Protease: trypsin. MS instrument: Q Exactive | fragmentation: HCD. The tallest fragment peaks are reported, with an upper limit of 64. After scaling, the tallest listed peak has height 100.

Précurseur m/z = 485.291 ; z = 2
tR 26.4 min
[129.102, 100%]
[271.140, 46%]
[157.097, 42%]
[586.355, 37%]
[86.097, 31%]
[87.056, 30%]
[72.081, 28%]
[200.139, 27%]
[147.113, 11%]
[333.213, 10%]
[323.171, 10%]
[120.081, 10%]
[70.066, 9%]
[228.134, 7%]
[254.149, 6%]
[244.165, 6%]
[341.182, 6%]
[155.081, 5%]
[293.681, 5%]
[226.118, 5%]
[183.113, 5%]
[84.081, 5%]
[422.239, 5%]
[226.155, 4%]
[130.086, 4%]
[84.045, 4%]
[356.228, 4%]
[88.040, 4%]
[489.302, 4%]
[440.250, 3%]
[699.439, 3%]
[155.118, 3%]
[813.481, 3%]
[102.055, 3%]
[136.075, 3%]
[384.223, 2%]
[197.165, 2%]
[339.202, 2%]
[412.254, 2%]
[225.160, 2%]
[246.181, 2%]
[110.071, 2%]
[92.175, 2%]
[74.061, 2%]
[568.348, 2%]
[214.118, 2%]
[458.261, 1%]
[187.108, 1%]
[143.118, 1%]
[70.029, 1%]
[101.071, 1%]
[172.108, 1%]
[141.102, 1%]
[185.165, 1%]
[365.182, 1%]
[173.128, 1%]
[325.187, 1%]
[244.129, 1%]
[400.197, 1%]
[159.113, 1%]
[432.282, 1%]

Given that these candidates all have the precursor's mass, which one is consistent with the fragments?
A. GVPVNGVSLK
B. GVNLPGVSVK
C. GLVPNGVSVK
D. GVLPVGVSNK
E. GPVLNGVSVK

GVNLPGVSVK, candidate B. b and y ions that find a matching peak: 4 for A, 12 for B, 5 for C, 3 for D and 7 for E.

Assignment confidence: very high
Annotation: immonium P (70.07); immonium V (72.08); immonium K-NH3 (84.08); immonium L/I (86.10); immonium N (87.06); a2+ (129.10); y1-NH3+ (130.09); y1+ (147.11); internal PG (155.08); b2+ (157.10); internal VS-CO (159.11); internal VS (187.11); internal NL-CO (200.14); internal VN (214.12); internal GVS-H2O (226.12); internal NL (228.13); internal GVS (244.13); y2+ (246.18); internal PGV (254.15); b3+ (271.14); y6++ (293.68); internal NLP (325.19); y3+ (333.21); internal PGVS (341.18); a4+ (356.23); b4+ (384.22); y4+ (432.28); internal PGVSV (440.25); y5+ (489.30); y6-H2O+ (568.35); y6+ (586.36); y7+ (699.44); y8+ (813.48)